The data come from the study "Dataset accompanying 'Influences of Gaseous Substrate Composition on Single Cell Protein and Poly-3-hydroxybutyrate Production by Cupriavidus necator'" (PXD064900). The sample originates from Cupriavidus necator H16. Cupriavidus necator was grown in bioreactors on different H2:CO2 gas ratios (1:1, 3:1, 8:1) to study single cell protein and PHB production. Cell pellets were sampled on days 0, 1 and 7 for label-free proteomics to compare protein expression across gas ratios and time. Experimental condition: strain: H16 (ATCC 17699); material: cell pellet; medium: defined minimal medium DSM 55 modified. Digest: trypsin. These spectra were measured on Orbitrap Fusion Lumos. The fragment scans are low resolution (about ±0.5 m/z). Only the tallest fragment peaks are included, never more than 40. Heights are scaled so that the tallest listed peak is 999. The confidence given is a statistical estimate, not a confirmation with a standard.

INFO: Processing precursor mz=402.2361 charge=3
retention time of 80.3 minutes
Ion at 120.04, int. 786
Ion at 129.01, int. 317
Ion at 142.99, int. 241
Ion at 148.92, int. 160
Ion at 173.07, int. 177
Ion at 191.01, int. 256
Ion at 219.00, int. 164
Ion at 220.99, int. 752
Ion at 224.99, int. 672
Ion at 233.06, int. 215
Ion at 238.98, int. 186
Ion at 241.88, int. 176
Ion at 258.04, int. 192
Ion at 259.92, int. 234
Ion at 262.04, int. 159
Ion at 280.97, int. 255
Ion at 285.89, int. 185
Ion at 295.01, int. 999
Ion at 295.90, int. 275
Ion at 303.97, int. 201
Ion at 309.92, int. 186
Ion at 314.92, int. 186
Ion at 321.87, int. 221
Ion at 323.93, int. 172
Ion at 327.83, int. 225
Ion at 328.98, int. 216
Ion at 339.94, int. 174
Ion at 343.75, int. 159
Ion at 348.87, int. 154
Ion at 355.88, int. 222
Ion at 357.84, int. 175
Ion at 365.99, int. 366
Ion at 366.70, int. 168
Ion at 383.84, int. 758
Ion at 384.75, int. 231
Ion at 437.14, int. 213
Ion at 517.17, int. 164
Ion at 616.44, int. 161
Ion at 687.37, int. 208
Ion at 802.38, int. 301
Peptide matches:
- LFAADAVKLEK (confidence 99%)
PTMs: none
Theoretical neutral mass: 1203.6863 Da
Explained intensity: 32%
Taxon: Cupriavidus necator
Observed mass: 1203.686 Da
Order not shown by the fragments: L1-A3, K8-K11
Interpreted peaks:
mz,ion
120.04,Imm-F
129.01,y1-H2O
233.06,a2
259.92,b5++
295.01,b6++
437.14,y8++
517.17,y4
616.44,y5
687.37,y6
802.38,y7